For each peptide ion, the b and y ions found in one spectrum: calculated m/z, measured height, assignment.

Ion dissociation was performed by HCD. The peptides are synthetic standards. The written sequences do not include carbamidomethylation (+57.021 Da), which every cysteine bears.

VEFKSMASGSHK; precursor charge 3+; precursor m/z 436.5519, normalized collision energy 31
```
932.462 -> I=151 y9,
804.367 -> I=999 y8,
717.335 -> I=237 y7,
604.790 -> I=386 y11^2,
586.294 -> I=426 y6,
540.269 -> I=602 y10^2,
515.257 -> I=706 y5,
466.735 -> I=541 y9^2,
428.225 -> I=303 y4,
284.172 -> I=122 y2,
229.118 -> I=466 b2,
147.113 -> I=321 y1
```

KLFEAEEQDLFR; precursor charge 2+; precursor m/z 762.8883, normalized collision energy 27
```
1396.674 -> I=378 y11,
1350.658 -> I=35 b11,
1283.590 -> I=999 y10,
1203.589 -> I=39 b10,
1136.522 -> I=431 y9,
1090.505 -> I=152 b9,
1007.479 -> I=640 y8,
975.478 -> I=25 b8,
936.442 -> I=381 y7,
847.420 -> I=73 b7,
807.400 -> I=303 y6,
718.377 -> I=93 b6,
698.841 -> I=42 y11^2,
678.357 -> I=197 y5,
642.299 -> I=67 y10^2,
589.334 -> I=139 b5,
568.765 -> I=4 y9^2,
550.298 -> I=95 y4,
545.756 -> I=10 b9^2,
518.297 -> I=141 b4,
504.243 -> I=77 y8^2,
435.271 -> I=352 y3,
389.255 -> I=156 b3,
322.187 -> I=86 y2,
242.186 -> I=263 b2,
175.119 -> I=133 y1
```

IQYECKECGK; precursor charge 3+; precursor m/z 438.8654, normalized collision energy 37
```
1073.439 -> I=36 y8,
910.376 -> I=284 y7,
781.333 -> I=489 y6,
621.302 -> I=415 y5,
601.252 -> I=8 y9^2,
537.223 -> I=110 y8^2,
493.208 -> I=654 y4,
455.691 -> I=61 y7^2,
405.213 -> I=13 b3,
391.170 -> I=340 y6^2,
364.165 -> I=999 y3,
311.155 -> I=37 y5^2,
247.107 -> I=940 y4^2,
242.150 -> I=192 b2,
204.134 -> I=501 y2,
147.113 -> I=241 y1
```

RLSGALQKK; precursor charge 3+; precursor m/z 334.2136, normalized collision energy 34
```
598.367 -> I=96 b6,
516.350 -> I=169 y4,
485.283 -> I=591 b5,
414.246 -> I=999 b4,
403.266 -> I=156 y3,
357.224 -> I=134 b3,
275.208 -> I=364 y2,
270.192 -> I=222 b2,
147.113 -> I=310 y1
```